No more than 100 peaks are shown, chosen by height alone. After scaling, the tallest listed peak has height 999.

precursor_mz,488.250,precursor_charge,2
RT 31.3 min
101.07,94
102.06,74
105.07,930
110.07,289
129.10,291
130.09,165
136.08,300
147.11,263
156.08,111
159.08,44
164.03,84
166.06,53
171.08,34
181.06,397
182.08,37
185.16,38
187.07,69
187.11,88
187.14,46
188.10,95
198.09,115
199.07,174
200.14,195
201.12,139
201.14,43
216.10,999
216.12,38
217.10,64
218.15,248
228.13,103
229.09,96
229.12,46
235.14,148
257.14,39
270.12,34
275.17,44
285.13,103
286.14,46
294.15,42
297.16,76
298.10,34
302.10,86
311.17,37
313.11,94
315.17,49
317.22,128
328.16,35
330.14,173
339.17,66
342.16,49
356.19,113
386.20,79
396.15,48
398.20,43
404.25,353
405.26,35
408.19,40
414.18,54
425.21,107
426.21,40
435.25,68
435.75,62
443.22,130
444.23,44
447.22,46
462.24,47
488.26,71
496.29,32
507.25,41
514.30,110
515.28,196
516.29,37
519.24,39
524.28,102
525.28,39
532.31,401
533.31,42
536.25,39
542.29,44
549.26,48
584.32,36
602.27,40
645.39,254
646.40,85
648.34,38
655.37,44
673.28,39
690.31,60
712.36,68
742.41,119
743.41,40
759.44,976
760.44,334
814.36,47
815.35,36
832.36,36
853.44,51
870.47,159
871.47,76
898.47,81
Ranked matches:
#1 NNVVSPAM(ox)K	60%
Precursor neutral mass: 974.485 Da
Labelled peaks: 147.11 [y1] | 294.15 [y2] | 462.24 [y4] | 549.26 [y5] | 648.34 [y6] | 229.09 [b2] | 328.16 [b3] | 129.10 [y1-H2O] | 130.09 [y1-NH3] | 444.23 [y4-H2O]

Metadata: Protein digestion was performed with trypsin. The fragmentation method was HCD.